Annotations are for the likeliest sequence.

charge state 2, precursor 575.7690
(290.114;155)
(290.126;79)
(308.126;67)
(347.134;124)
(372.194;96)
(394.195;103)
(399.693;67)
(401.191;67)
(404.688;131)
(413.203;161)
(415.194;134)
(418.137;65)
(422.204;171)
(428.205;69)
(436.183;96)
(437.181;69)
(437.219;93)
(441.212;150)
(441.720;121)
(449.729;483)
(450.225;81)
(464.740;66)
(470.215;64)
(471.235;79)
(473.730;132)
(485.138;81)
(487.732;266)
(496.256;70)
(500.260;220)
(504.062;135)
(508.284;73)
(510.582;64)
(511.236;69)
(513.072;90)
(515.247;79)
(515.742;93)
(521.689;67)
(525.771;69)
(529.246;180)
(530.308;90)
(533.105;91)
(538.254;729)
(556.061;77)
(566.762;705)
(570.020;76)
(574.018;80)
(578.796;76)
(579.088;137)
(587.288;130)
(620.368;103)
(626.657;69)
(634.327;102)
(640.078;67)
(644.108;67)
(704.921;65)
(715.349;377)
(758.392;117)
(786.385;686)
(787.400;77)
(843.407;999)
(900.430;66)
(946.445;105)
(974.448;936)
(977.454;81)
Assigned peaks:
ion	m/z
b9+	843.407
b10+	974.448
b11++	538.254
precursor-H2O++	566.762
b8+	786.385
b7+	715.349
b10++	487.732
b5+	500.260
b11-H2O++	529.246
b9++	422.204
b9-H2O++	413.203
y3-H2O+	290.114
b6+	587.288
y4-H2O+	347.134
a8+	758.392
b3+	372.194
y5+	436.183
y3+	308.126
Rank 1: TNRGASQAGMTG - very strong, 99%
Error: +3.3 ppm
Matched intensity: 59%
Bond coverage: 8 of 11
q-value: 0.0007
Taxon: Mus musculus
Observed mass: 1149.523 Da

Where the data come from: The sample was sourced from Mus musculus. Sample details: material: kidney; extract: endogenous peptide extract. Protease treatment was omitted before the peptides were measured. Data acquired on timsTOF HT.